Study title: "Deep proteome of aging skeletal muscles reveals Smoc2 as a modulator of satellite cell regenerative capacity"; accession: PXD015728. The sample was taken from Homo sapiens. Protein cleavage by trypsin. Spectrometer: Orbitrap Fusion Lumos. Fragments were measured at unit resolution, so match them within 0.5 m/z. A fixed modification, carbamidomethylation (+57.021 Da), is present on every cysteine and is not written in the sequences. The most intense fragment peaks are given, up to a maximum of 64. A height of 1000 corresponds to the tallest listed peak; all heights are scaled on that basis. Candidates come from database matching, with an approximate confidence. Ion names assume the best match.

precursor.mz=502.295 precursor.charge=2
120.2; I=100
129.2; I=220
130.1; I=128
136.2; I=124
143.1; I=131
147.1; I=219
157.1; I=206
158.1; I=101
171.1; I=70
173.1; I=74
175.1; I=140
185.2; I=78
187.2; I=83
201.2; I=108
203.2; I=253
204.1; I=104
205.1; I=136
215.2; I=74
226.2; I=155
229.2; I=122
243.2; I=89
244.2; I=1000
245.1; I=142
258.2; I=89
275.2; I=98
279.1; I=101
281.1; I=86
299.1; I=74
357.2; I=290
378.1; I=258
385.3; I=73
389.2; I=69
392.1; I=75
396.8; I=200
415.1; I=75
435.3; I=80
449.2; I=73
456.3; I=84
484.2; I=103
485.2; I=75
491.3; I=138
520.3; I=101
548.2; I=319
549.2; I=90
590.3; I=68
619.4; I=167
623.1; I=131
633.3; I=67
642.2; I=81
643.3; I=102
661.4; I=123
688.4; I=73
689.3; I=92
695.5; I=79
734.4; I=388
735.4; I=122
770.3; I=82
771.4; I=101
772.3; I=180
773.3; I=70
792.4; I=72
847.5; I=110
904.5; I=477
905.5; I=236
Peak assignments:
- Imm-Y, 136.2
- y1, 147.1
- b2, 157.1
- y2-18, 226.2
- y2, 244.2
- y3, 357.2
- b4, 385.3
- y4, 456.3
- a5, 520.3
- b5, 548.2
- b5 isotope, 549.2
- y5, 619.4
- y6, 734.4
- y6 isotope, 735.4
- y7, 847.5
- y8, 904.5
- y8 isotope, 905.5
Best match: VGIDYVIPK [very high, 99%]
Modifications: none | Cleavages seen: 8 of 8 | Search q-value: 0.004 | From protein: Matrin-3 (MATR3, P43243) | Location: 790-798 | Taxon: Homo sapiens | Termini: one end was not made by the enzyme | Stretches of unproven order: none